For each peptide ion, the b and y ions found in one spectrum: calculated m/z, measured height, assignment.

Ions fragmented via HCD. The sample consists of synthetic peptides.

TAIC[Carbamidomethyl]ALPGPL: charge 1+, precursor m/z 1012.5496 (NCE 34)
[173.092,6] = b2
[229.155,88] = y2
[286.176,48] = y3
[383.229,100] = y4
[446.207,12] = b4
[496.313,12] = y5
[517.244,33] = b5
[630.328,5] = b6

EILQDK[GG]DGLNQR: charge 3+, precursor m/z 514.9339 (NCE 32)
[175.119,19] = y1
[209.114,1] = y3^2
[243.134,21] = b2
[265.656,2] = y4^2
[303.178,24] = y2
[356.218,2] = b3
[417.220,100] = y3
[472.749,15] = y7^2
[530.305,14] = y4
[587.326,98] = y5
[599.304,6] = b5
[650.834,25] = y10^2
[702.353,86] = y6
[944.491,11] = y7
[1059.518,29] = y8
[1187.576,1] = y9

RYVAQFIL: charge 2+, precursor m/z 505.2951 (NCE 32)
[132.102,10] = y1
[245.186,8] = y2
[245.642,2] = b4^2
[309.672,6] = b5^2
[383.206,1] = b6^2
[419.240,5] = b3
[490.277,15] = b4
[591.350,1] = y5
[618.336,77] = b5
[765.404,100] = b6
[878.488,11] = b7

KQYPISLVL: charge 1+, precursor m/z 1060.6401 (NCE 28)
[231.170,2] = y2
[257.161,3] = b2
[420.224,29] = b3
[431.286,2] = y4
[517.277,3] = b4
[630.361,33] = b5
[641.423,59] = y6
[717.393,21] = b6
[804.487,46] = y7
[830.477,74] = b7
[929.545,100] = b8
[932.545,4] = y8